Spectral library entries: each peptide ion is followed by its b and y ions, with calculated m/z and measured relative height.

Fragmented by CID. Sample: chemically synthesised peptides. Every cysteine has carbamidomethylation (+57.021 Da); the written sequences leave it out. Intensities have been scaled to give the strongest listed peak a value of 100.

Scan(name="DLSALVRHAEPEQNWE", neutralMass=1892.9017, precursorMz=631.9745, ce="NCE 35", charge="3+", mz_values=[229.118, 316.150, 334.140, 387.187, 446.754, 448.183, 482.272, 500.271, 546.793, 570.241, 576.241, 595.320, 599.340, 648.292, 659.841, 697.826, 705.284, 723.870, 754.368, 755.441, 780.892, 789.887, 802.337, 833.403, 873.932, 889.945, 892.500, 931.379, 963.537, 1002.416, 1092.580, 1139.475], intensity_values=[2, 1, 4, 1, 1, 2, 1, 1, 6, 1, 1, 1, 1, 1, 5, 1, 1, 12, 1, 1, 60, 1, 2, 11, 100, 1, 1, 1, 1, 1, 1, 1], ann=["b2+", "b3+", "y2+", "b4+", "b8++", "y3+", "b9++", "b5+", "b10++", "y9++", "y4+", "b11++", "b6+", "y10++", "b12++", "y11++", "y5+", "b13++", "y12++", "b7+", "b14++", "y13++", "y6+", "y14++", "b15++", "y15++", "b8+", "y7+", "b9+", "y8+", "b10+", "y9+"])

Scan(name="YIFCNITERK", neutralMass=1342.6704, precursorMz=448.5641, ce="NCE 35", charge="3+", mz_values=[147.113, 152.111, 216.632, 267.156, 277.155, 303.214, 323.698, 380.719, 424.223, 432.257, 460.735, 534.269, 584.254, 590.811, 599.290, 646.388, 698.297, 760.431, 811.381, 912.428, 920.462, 1041.471], intensity_values=[1, 1, 1, 1, 9, 1, 1, 1, 1, 1, 3, 100, 1, 6, 1, 1, 1, 1, 1, 1, 1, 1], ann=["y1+", "y2++", "y3++", "y4++", "b2+", "y2+", "y5++", "y6++", "b3+", "y3+", "y7++", "y8++", "b4+", "y9++", "b9++", "y5+", "b5+", "y6+", "b6+", "b7+", "y7+", "b8+"])

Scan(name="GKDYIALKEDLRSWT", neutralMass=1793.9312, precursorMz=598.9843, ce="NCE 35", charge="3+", mz_values=[186.124, 275.143, 289.153, 301.151, 306.145, 324.671, 381.213, 389.198, 393.177, 445.261, 453.719, 464.214, 509.782, 517.767, 549.278, 567.295, 574.309, 577.298, 609.828, 623.838, 648.335, 662.362, 666.370, 701.888, 745.404, 747.901, 761.419, 777.389, 805.415, 838.444, 869.462, 889.514, 906.432, 1018.557, 1034.526, 1133.584, 1147.611, 1218.648, 1246.668], intensity_values=[3, 1, 1, 3, 1, 1, 1, 1, 1, 1, 1, 2, 4, 6, 5, 12, 3, 4, 7, 1, 4, 13, 12, 3, 3, 25, 8, 7, 100, 10, 1, 3, 14, 1, 2, 1, 1, 1, 1], ann=["b2+", "y4++", "b5++", "b3+", "y2+", "b6++", "b7++", "y6++", "y3+", "b8++", "y7++", "b4+", "b9++", "y8++", "y4+", "b10++", "y9++", "b5+", "y10++", "b11++", "b6+", "y5+", "y11++", "b12++", "b13++", "y12++", "b7+", "y6+", "y13++", "b14++", "y14++", "b8+", "y7+", "b9+", "y8+", "b10+", "y9+", "y10+", "b11+"])

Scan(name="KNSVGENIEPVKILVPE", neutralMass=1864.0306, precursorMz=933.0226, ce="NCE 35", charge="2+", mz_values=[330.177, 344.182, 429.246, 447.787, 457.266, 486.243, 486.267, 512.308, 570.350, 584.304, 615.310, 625.871, 648.351, 698.445, 704.893, 718.903, 729.353, 761.435, 768.438, 797.513, 810.970, 811.954, 842.437, 859.496, 868.975, 894.566, 971.479, 1023.608, 1068.532, 1136.693, 1167.600, 1250.735, 1295.695, 1379.778, 1408.779, 1436.800, 1521.864, 1535.868, 1620.932, 1622.900, 1736.943], intensity_values=[1, 1, 1, 1, 1, 1, 1, 1, 1, 1, 2, 1, 1, 2, 3, 1, 1, 9, 1, 6, 100, 22, 5, 10, 1, 2, 17, 1, 1, 1, 6, 1, 1, 1, 1, 1, 2, 1, 7, 3, 1], ann=["b3+", "y3+", "b4+", "y8++", "y4+", "b9++", "b5+", "y9++", "y5+", "b11++", "b6+", "y11++", "b12++", "y6+", "b13++", "y13++", "b7+", "b14++", "y14++", "y7+", "b15++", "y15++", "b8+", "b16++", "y16++", "y8+", "b9+", "y9+", "b10+", "y10+", "b11+", "y11+", "b12+", "y12+", "b13+", "y13+", "b14+", "y14+", "b15+", "y15+", "y16+"])

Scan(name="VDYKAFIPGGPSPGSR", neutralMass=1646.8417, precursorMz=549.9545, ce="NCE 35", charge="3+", mz_values=[175.119, 208.616, 215.103, 252.132, 262.151, 289.153, 300.659, 319.172, 329.169, 357.680, 362.687, 378.166, 406.206, 416.225, 419.229, 462.749, 467.755, 496.266, 503.257, 506.261, 524.777, 536.283, 571.801, 573.303, 577.298, 600.310, 616.819, 635.849, 657.331, 665.346, 714.353, 717.380, 724.366, 737.372, 774.894, 811.406, 837.451, 924.490, 934.503, 991.525, 1048.546, 1232.631], intensity_values=[1, 1, 1, 1, 1, 1, 7, 1, 2, 1, 1, 1, 100, 6, 2, 4, 2, 2, 1, 1, 5, 1, 1, 1, 1, 9, 3, 1, 2, 1, 5, 4, 3, 1, 1, 4, 36, 1, 1, 1, 3, 1], ann=["y1+", "y4++", "b2+", "y5++", "y2+", "b5++", "y6++", "y3+", "y7++", "y8++", "b6++", "b3+", "y9++", "y4+", "b7++", "y10++", "b8++", "b9++", "y5+", "b4+", "b10++", "y11++", "y12++", "b11++", "b5+", "y6+", "b12++", "y13++", "y7+", "b13++", "y8+", "y14++", "b6+", "b15++", "y15++", "y9+", "b7+", "y10+", "b8+", "b9+", "b10+", "b12+"])

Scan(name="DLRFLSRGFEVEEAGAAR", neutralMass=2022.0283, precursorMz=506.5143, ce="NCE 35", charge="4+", mz_values=[159.100, 175.119, 187.611, 193.113, 223.130, 229.118, 246.156, 287.651, 317.193, 323.190, 352.172, 366.706, 374.215, 385.219, 407.884, 431.218, 440.907, 444.756, 445.252, 460.229, 466.228, 473.267, 483.921, 526.935, 532.288, 546.801, 546.946, 550.614, 568.273, 569.621, 574.294, 593.300, 611.322, 645.372, 646.323, 660.857, 703.337, 725.378, 732.404, 746.381, 789.899, 802.405, 825.418, 853.928, 889.447, 897.966, 924.966, 945.526], intensity_values=[1, 4, 4, 1, 8, 8, 13, 8, 11, 1, 4, 2, 97, 2, 4, 10, 11, 3, 27, 7, 2, 6, 34, 46, 3, 3, 3, 100, 4, 20, 22, 8, 24, 8, 8, 51, 7, 45, 1, 1, 81, 3, 5, 6, 1, 1, 1, 1], ann=["y3++", "y1+", "y4++", "b3++", "y5++", "b2+", "y2+", "y6++", "y3+", "b5++", "y7++", "b6++", "y4+", "b3+", "b10+++", "y12+++", "b11+++", "b7++", "y5+", "y13+++", "y9++", "b8++", "b12+++", "b13+++", "b4+", "b9++", "y15+++", "b14+++", "y11++", "b15+++", "y6+", "b16+++", "b10++", "b5+", "y12++", "b11++", "y7+", "b12++", "b6+", "y14++", "b13++", "y8+", "b14++", "b15++", "b16++", "y16++", "b17++", "b8+"])

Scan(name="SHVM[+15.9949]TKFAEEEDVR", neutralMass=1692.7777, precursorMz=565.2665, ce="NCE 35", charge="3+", mz_values=[162.587, 175.119, 195.111, 225.098, 236.105, 274.187, 324.153, 324.167, 350.676, 388.675, 389.214, 424.193, 424.210, 459.729, 471.202, 497.727, 518.257, 524.250, 572.250, 588.771, 612.299, 647.299, 685.816, 700.345, 710.806, 735.351, 760.340, 776.342, 847.379, 847.413, 918.450, 994.448, 1047.493, 1122.543, 1176.535, 1223.590, 1305.578], intensity_values=[1, 2, 1, 12, 1, 49, 6, 6, 1, 1, 2, 2, 2, 3, 3, 1, 4, 3, 1, 2, 2, 6, 12, 3, 100, 34, 1, 6, 6, 6, 1, 3, 1, 1, 1, 1, 1], ann=["b3++", "y1+", "y3++", "b2+", "b4++", "y2+", "y5++", "b3+", "b6++", "y6++", "y3+", "y7++", "b7++", "b8++", "b4+", "y8++", "y4+", "b9++", "b5+", "b10++", "y10++", "y5+", "y11++", "b6+", "b12++", "y12++", "b13++", "y6+", "y7+", "b7+", "b8+", "y8+", "b9+", "y9+", "b10+", "y10+", "b11+"])

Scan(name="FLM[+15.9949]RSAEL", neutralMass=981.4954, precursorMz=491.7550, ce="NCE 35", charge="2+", mz_values=[261.145, 261.160, 282.652, 288.161, 326.168, 332.182, 361.679, 361.686, 408.195, 418.221, 419.214, 426.208, 564.296, 575.315, 651.328, 722.350, 722.365, 835.434, 851.408], intensity_values=[21, 21, 1, 1, 1, 1, 5, 5, 8, 7, 3, 100, 7, 11, 5, 91, 91, 3, 35], ann=["y2+", "b2+", "b4++", "y5++", "b5++", "y3+", "y6++", "b6++", "b3+", "y7++", "y4+", "b7++", "b4+", "y5+", "b5+", "y6+", "b6+", "y7+", "b7+"])

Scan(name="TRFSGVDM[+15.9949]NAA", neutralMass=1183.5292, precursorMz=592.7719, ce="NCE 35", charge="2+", mz_values=[258.156, 275.135, 275.143, 382.190, 405.224, 422.170, 455.708, 492.257, 512.729, 537.197, 542.248, 548.248, 549.278, 636.266, 648.346, 693.287, 763.373, 780.319, 910.409, 927.388, 1024.452, 1095.489], intensity_values=[3, 1, 1, 1, 2, 3, 1, 5, 7, 10, 1, 100, 2, 1, 18, 2, 4, 1, 4, 5, 3, 1], ann=["b2+", "y3+", "b5++", "b7++", "b3+", "y4+", "b8++", "b4+", "b9++", "y5+", "y10++", "b10++", "b5+", "y6+", "b6+", "y7+", "b7+", "y8+", "b8+", "y9+", "b9+", "b10+"])

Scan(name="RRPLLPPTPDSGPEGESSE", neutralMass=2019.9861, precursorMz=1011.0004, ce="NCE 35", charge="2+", mz_values=[313.210, 322.124, 410.262, 451.167, 508.189, 572.335, 636.430, 637.231, 644.362, 692.888, 733.483, 734.284, 757.410, 785.920, 791.305, 830.536, 850.442, 878.337, 931.584, 932.950, 937.474, 993.364, 1028.636, 1090.417, 1143.663, 1191.465, 1230.695, 1287.717, 1288.518, 1385.570, 1498.654, 1513.812, 1611.738, 1699.876, 1708.791, 1864.892, 1873.940], intensity_values=[1, 1, 4, 2, 9, 53, 16, 5, 10, 8, 4, 23, 97, 9, 8, 4, 56, 86, 6, 5, 23, 77, 6, 19, 100, 2, 3, 4, 6, 61, 2, 1, 1, 1, 4, 2, 1], ann=["b2+", "y3+", "b3+", "y4+", "y5+", "b10++", "b5+", "y6+", "b12++", "b13++", "b6+", "y7+", "b14++", "b15++", "y8+", "b7+", "b16++", "y9+", "b8+", "y18++", "b18++", "y10+", "b9+", "y11+", "b10+", "y12+", "b11+", "b12+", "y13+", "y14+", "y15+", "b14+", "y16+", "b16+", "y17+", "y18+", "b18+"])

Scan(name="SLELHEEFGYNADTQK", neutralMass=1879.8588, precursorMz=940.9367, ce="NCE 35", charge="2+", mz_values=[275.171, 330.166, 376.219, 443.250, 448.709, 491.246, 493.235, 522.243, 562.283, 580.309, 586.765, 603.277, 651.286, 660.299, 676.326, 695.817, 709.352, 719.815, 753.331, 776.357, 803.855, 838.394, 839.389, 840.879, 867.884, 896.411, 897.421, 985.463, 1042.484, 1043.479, 1172.522, 1205.547, 1301.564, 1319.590, 1390.627, 1438.623, 1505.654, 1551.707, 1606.702, 1680.750, 1734.761], intensity_values=[1, 9, 23, 4, 1, 15, 2, 1, 22, 38, 3, 2, 2, 3, 34, 5, 47, 86, 5, 54, 6, 49, 40, 26, 5, 99, 30, 45, 19, 79, 73, 34, 100, 17, 19, 45, 36, 6, 10, 2, 8], ann=["y2+", "b3+", "y3+", "b4+", "y8++", "y4+", "b8++", "y9++", "y5+", "b5+", "y10++", "b10++", "y11++", "b11++", "y6+", "b12++", "b6+", "y12++", "b13++", "y13++", "b14++", "b7+", "y7+", "y14++", "b15++", "y8+", "y15++", "b8+", "b9+", "y9+", "y10+", "b10+", "y11+", "b11+", "b12+", "y12+", "b13+", "y13+", "b14+", "y14+", "b15+"])

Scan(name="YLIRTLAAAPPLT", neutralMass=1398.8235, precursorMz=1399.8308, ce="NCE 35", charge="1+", mz_values=[390.239, 427.255, 498.292, 546.340, 569.329, 640.366, 647.388, 753.451, 760.472, 831.509, 854.498, 902.546, 973.583, 1010.599, 1070.636, 1123.683, 1167.688, 1236.767, 1280.772], intensity_values=[1, 16, 1, 10, 1, 1, 6, 1, 7, 17, 1, 45, 100, 7, 6, 14, 3, 6, 68], ann=["b3+", "y4+", "y5+", "b4+", "y6+", "y7+", "b5+", "y8+", "b6+", "b7+", "y9+", "b8+", "b9+", "y10+", "b10+", "y11+", "b11+", "y12+", "b12+"])

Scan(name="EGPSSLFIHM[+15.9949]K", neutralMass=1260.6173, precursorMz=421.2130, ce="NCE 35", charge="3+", mz_values=[147.113, 187.071, 216.107, 272.649, 284.124, 294.148, 346.183, 402.725, 431.207, 446.241, 458.188, 484.745, 489.758, 538.284, 544.291, 558.263, 566.795, 571.272, 691.360, 718.341, 804.444], intensity_values=[1, 1, 2, 3, 1, 1, 57, 31, 1, 100, 1, 1, 22, 13, 1, 1, 1, 1, 1, 1, 1], ann=["y1+", "b2+", "y3++", "y4++", "b3+", "y2+", "y5++", "y6++", "y3+", "y7++", "b5+", "b9++", "y8++", "y9++", "y4+", "b10++", "y10++", "b6+", "y5+", "b7+", "y6+"])

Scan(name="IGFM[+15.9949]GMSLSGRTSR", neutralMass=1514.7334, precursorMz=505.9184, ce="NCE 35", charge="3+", mz_values=[171.113, 175.119, 260.154, 262.151, 318.181, 332.180, 363.199, 388.722, 432.238, 465.217, 519.300, 522.238, 526.269, 576.321, 577.278, 599.787, 627.802, 653.279, 671.318, 673.321, 701.832, 740.311, 776.437, 853.395, 863.469, 997.448], intensity_values=[2, 1, 1, 1, 3, 1, 1, 2, 7, 4, 4, 1, 28, 1, 1, 35, 9, 2, 3, 28, 100, 1, 1, 1, 1, 1], ann=["b2+", "y1+", "y4++", "y2+", "b3+", "y6++", "y3+", "y7++", "y8++", "b4+", "y4+", "b5+", "y10++", "y5+", "b11++", "y11++", "b12++", "b6+", "b13++", "y12++", "y13++", "b7+", "y7+", "b8+", "y8+", "b10+"])